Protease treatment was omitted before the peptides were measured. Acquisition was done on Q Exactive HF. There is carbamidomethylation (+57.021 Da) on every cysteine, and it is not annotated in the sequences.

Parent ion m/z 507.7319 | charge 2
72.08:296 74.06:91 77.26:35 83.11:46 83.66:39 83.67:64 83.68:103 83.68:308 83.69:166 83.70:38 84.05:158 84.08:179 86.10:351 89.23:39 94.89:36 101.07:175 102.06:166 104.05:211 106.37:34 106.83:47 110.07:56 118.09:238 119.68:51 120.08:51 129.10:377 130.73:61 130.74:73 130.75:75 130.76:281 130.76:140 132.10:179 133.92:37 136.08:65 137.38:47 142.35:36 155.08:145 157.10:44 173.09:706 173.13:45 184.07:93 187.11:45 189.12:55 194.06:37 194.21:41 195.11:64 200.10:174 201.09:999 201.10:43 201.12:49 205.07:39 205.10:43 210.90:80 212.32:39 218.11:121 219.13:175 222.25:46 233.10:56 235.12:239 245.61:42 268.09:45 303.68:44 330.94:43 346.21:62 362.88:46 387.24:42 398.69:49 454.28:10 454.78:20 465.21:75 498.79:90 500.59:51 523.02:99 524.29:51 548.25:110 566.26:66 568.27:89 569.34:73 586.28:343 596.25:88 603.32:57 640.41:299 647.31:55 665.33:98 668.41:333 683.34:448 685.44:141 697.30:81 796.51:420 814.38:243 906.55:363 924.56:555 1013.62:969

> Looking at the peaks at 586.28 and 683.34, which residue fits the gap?
The two peaks differ by 97.06; this matches proline (P), residue mass 97.05.

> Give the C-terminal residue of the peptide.
Valine [V].

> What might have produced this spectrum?
AEMPHTETV (99%)

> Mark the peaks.
imm(V) 72.08 | imm(T) 74.06 | imm(E-H2O) 84.05 | imm(E) 102.06 | imm(M) 104.05 | imm(H) 110.07 | y1 118.09 | a2 173.09 | b2 201.09 | y2-H2O 201.12 | y2 219.13 | y7-H2O^2 398.69 | int PHTE 465.21 | int PHTET 566.26 | y5-H2O 568.27 | y5 586.28 | y6-H2O 665.33 | y6 683.34 | y7 814.38

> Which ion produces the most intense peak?
m/z 201.09 is b2: the first 2 residues (AE), charge 1+.

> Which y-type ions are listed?
y1, y2, y5, y6 and y7.